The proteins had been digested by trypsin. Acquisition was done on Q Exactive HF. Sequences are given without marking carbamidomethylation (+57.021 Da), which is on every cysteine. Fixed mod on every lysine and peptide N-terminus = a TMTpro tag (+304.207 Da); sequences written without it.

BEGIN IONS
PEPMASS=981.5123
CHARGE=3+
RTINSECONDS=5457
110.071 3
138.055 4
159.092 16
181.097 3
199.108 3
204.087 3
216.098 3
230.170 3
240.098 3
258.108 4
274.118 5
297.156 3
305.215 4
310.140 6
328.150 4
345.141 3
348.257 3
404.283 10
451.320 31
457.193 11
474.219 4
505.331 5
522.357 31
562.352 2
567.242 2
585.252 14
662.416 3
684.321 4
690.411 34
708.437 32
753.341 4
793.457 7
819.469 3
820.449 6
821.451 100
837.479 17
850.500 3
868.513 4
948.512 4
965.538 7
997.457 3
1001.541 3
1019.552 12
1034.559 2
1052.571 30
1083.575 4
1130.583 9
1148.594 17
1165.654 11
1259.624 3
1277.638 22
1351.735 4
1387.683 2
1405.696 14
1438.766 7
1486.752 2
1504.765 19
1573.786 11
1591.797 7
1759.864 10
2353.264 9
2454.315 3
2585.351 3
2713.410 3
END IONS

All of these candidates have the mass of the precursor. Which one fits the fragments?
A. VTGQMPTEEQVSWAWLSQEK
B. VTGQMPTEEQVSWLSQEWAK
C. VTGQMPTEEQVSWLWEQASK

B, sequence VTGQMPTEEQVSWLSQEWAK. b and y ions with a match: 15 for A, 20 for B and 16 for C.

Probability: 99%
Peak annotations:
mz,ion
451.320,y1
522.357,y2
708.437,y3
837.479,y4
965.538,y5
1052.571,y6
1165.654,y7
1351.735,y8
1438.766,y9
404.283,b1
505.331,b2
562.352,b3
690.411,b4
821.451,b5
1019.552,b7
1148.594,b8
1277.638,b9
1405.696,b10
1504.765,b11
1591.797,b12
819.469,y4-H2O
820.449,y4-NH3
948.512,y5-NH3
1034.559,y6-H2O
1001.541,b7-H2O
1130.583,b8-H2O
1259.624,b9-H2O
1387.683,b10-H2O
1486.752,b11-H2O
1573.786,b12-H2O
1759.864,b13-H2O
662.416,a4
793.457,a5
181.097,PT-H2O internal
199.108,PT internal
216.098,SQ internal
240.098,EQ-H2O internal
258.108,EQ internal
274.118,SW internal
310.140,PTE-H2O internal
328.150,PTE internal
345.141,SQE internal
457.193,PTEE internal
585.252,PTEEQ internal
684.321,PTEEQV internal
159.092,immonium W
305.215,tag ion